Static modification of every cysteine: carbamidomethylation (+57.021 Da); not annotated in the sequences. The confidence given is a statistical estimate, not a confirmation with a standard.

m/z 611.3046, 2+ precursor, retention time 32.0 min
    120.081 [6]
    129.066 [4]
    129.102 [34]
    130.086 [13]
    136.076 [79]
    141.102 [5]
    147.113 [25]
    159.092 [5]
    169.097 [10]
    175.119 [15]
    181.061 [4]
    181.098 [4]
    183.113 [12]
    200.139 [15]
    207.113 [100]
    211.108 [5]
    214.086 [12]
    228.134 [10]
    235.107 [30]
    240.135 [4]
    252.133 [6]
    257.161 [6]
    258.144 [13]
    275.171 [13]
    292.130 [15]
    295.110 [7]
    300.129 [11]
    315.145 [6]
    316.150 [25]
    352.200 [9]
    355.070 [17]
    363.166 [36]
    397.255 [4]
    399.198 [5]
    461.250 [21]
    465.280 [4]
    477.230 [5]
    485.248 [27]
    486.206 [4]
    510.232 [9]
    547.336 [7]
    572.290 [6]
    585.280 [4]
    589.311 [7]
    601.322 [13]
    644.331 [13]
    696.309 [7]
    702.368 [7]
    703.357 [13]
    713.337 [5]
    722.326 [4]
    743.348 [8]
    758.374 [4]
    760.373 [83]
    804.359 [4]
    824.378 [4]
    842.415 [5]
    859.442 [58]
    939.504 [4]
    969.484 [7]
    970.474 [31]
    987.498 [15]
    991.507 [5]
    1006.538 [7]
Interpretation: AYQVGNQWQK
Probability correct: 0.99
Runners-up: none close
Modifications: none | Monoisotopic mass: 1220.5938 Da | Error: +0.7 ppm | Matched intensity: 69% | Backbone bonds with an ion: 8 of 9 | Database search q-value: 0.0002 | Protein's organism: Dicentrarchus labrax | Order not shown by the fragments: A1-Y2
Annotated peaks:
mz,ion
147.11,y1
275.17,y2
461.25,y3
589.31,y4
703.36,y5
760.37,y6
859.44,y7
987.50,y8
235.11,b2
363.17,b3
129.10,y1-H2O
130.09,y1-NH3
257.16,y2-H2O
258.14,y2-NH3
842.42,y7-NH3
970.47,y8-NH3
743.35,b7-H2O
207.11,a2
200.14,int. QV-CO
228.13,int. QV
292.13,int. YQ
300.13,int. GNQ
315.15,int. QW
399.20,int. QVGN
486.21,int. GNQW
136.08,immonium Y
159.09,immonium W

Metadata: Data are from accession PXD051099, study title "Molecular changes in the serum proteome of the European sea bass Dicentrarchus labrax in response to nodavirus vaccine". Sample origin: Dicentrarchus labrax. Recorded for this sample: material: blood serum. Peptides were produced with trypsin as the protease. MS used: Orbitrap Exploris 480.